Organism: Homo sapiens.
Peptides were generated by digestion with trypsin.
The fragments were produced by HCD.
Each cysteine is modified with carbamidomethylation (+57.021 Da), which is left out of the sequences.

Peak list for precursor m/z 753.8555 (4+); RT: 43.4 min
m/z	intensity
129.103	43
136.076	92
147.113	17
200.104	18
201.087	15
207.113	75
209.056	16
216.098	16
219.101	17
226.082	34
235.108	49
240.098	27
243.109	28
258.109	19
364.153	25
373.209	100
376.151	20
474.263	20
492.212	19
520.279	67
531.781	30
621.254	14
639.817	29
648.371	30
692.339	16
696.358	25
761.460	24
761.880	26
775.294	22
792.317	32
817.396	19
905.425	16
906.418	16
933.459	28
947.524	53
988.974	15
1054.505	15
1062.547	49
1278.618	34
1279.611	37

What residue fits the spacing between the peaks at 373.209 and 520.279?
With a residue mass of 147.068, phenylalanine (F) matches the gap of 147.070.

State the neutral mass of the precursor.
By the relation M = (m/z − 1.00728) × 4, M is 3011.393 Da.

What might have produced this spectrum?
{"YAEQENGINQGSAQMLSEN(+0.98)GELKFPEK": "99%"}

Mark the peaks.
m/z 129.10: y1-H2O
m/z 136.08: Y immonium
m/z 147.11: y1
m/z 200.10: internal-AQ
m/z 201.09: internal-AE
m/z 207.11: a2
m/z 216.10: internal-GSA
m/z 235.11: b2
m/z 240.10: internal-EQ-H2O
m/z 243.11: internal-NQ
m/z 258.11: internal-EQ
m/z 364.15: b3
m/z 373.21: y3
m/z 474.26: y8²⁺
m/z 492.21: b4
m/z 520.28: y4
m/z 531.78: y9²⁺
m/z 621.25: b5
m/z 639.82: y11²⁺
m/z 648.37: y5
m/z 696.36: y12²⁺
m/z 761.46: y6
m/z 761.88: y13²⁺
m/z 775.29: b7-NH3
m/z 792.32: b7
m/z 817.40: y14-NH3²⁺
m/z 933.46: y17²⁺
m/z 947.52: y8
m/z 988.97: y18-NH3²⁺
m/z 1054.51: y19²⁺
m/z 1062.55: y9
m/z 1278.62: y11
m/z 1279.61: y11 iso1

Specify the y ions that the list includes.
y1, y3, y4, y5, y6, y8, y9, y11, y12, y13, y17 and y19.

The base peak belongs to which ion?
m/z 373.209 is due to y3, that is, the last 3 residues (PEK), charge 1+.

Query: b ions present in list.
b2, b3, b4, b5 and b7.

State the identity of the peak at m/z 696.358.
The peak at m/z 696.358 is y12²⁺: the last 12 residues (LSENGELKFPEK), charge 2+.